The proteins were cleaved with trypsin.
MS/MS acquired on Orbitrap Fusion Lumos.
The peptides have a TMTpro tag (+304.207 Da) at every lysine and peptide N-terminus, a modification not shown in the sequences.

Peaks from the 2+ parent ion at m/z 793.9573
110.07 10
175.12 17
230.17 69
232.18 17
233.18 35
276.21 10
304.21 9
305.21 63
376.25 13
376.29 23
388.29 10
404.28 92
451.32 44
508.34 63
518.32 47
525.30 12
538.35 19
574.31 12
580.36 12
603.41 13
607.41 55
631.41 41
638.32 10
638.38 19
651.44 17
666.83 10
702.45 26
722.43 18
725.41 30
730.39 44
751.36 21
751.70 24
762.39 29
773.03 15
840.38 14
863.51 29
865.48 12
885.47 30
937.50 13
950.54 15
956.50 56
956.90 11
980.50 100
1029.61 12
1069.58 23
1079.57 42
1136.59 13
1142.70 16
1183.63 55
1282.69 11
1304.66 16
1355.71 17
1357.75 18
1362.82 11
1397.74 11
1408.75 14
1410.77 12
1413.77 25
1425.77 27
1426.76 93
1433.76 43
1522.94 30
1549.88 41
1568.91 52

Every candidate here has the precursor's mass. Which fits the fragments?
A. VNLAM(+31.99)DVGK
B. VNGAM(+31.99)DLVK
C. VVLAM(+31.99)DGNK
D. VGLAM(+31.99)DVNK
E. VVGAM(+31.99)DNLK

The answer is A. Matched b and y fragment ions: 16 for A, 6 for B, 4 for C, 4 for D and 6 for E.

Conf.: 90%
Fragment assignments: 305.21 is whole tag, 376.29 is a1, 404.28 is b1, 451.32 is y1, 508.34 is y2, 518.32 is b2, 603.41 is a3, 607.41 is y3, 631.41 is b3, 702.45 is b4, 722.43 is y4, 865.48 is b5, 885.47 is y5, 956.50 is y6, 980.50 is b6, 1069.58 is y7, 1079.57 is b7, 1136.59 is b8, 1183.63 is y8